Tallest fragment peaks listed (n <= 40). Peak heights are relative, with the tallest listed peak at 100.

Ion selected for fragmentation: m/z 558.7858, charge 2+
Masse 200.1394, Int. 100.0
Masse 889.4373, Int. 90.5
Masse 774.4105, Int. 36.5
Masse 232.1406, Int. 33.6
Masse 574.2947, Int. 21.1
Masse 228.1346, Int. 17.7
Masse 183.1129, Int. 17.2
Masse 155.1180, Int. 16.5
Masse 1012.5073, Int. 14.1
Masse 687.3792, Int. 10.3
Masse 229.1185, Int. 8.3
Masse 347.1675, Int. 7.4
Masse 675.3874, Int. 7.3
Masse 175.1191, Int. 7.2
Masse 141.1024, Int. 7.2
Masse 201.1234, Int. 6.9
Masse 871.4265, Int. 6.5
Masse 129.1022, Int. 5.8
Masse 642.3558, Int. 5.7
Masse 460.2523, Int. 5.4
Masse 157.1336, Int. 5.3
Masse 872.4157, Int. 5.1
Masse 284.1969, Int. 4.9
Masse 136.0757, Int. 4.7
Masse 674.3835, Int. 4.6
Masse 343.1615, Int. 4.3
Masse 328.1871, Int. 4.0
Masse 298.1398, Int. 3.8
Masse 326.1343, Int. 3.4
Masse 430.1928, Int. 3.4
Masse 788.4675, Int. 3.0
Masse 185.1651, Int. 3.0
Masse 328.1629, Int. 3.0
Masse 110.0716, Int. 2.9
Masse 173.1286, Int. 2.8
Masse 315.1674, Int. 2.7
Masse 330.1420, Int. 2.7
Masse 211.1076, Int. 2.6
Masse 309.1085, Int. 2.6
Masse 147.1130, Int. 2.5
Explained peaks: {"175.1191": "y1 +R", "232.1406": "y2 +G", "347.1675": "y3 +D", "460.2523": "y4 +L", "574.2947": "y5 +N", "687.3792": "y6 +L", "774.4105": "y7 +S", "889.4373": "y8 +D", "228.1346": "b2 +NI", "343.1615": "b3 +D", "430.1928": "b4 +S", "330.1420": "y3-NH3", "871.4265": "y8-H2O", "872.4157": "y8-NH3", "211.1076": "b2-NH3", "326.1343": "b3-NH3", "200.1394": "a2", "315.1674": "a3", "173.1286": "int. SL-CO", "183.1129": "int. SL-H2O", "201.1234": "int. SL", "229.1185": "int. ID"}
Rank 1: NIDSLNLDGR (0.99)
Modified residues: none
Calculated mass: 1115.5571 Da
Precursor mass error: -0.0 ppm
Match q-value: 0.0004
Observed mass: 1115.557 Da

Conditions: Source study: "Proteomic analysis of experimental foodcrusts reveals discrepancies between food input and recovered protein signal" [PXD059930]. The sample was digested using trypsin. MS instrument: Orbitrap Fusion | fragmentation: HCD.